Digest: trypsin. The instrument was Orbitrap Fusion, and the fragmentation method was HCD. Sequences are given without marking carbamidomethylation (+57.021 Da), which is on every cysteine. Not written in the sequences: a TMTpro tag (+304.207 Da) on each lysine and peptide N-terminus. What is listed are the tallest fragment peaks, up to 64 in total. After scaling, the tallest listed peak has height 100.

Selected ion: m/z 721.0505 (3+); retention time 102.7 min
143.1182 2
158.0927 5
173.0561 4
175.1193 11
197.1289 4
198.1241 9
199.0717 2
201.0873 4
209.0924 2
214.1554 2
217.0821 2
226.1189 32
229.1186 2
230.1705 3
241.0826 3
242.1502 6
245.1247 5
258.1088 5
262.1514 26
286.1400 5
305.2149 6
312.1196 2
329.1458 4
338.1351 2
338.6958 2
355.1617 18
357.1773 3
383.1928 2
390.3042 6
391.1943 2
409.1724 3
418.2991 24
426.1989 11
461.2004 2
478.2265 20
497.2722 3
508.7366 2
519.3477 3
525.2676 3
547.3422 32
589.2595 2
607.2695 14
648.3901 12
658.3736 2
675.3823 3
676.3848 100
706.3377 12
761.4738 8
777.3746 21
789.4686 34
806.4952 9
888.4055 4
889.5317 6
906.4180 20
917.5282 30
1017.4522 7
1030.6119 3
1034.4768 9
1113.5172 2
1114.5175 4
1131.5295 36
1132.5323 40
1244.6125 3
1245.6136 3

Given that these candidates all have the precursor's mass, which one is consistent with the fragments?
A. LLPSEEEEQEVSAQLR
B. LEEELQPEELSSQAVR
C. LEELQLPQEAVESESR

Answer: C

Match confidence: 0.99
Ions assigned: 158.09 (y(1)-NH3+), 175.12 (y(1)+), 198.12 (int(PQ-CO)), 199.07 (int(ES-H2O)), 201.09 (int(EA)), 214.16 (int(LQ-CO)), 217.08 (int(ES)), 226.12 (int(PQ)), 229.12 (int(VE)), 242.15 (int(LQ)), 245.12 (y(2)-NH3+), 258.11 (int(QE)), 262.15 (y(2)+), 305.21 (cleaved tag), 329.15 (int(QEA)), 355.16 (int(PQE)), 390.30 (a(1)+), 391.19 (y(3)+), 418.30 (b(1)+), 426.20 (int(PQEA)), 461.20 (y(4)-NH3+), 478.23 (y(4)+), 508.74 (y(9)-H2O++), 519.35 (a(2)+), 525.27 (int(PQEAV)), 547.34 (b(2)+), 589.26 (y(5)-H2O+), 607.27 (y(5)+), 648.39 (a(3)+), 658.37 (b(3)-H2O+), 676.38 (b(3)+), 706.34 (y(6)+), 761.47 (a(4)+), 777.37 (y(7)+), 789.47 (b(4)+), 888.41 (y(8)-H2O+), 889.53 (a(5)+), 906.42 (y(8)+), 917.53 (b(5)+), 1017.45 (y(9)-NH3+), 1030.61 (b(6)+), 1034.48 (y(9)+), 1113.52 (y(10)-H2O+), 1131.53 (y(10)+), 1132.53 (y(10)+ iso1), 1244.61 (y(11)+), 1245.61 (y(11)+ iso1)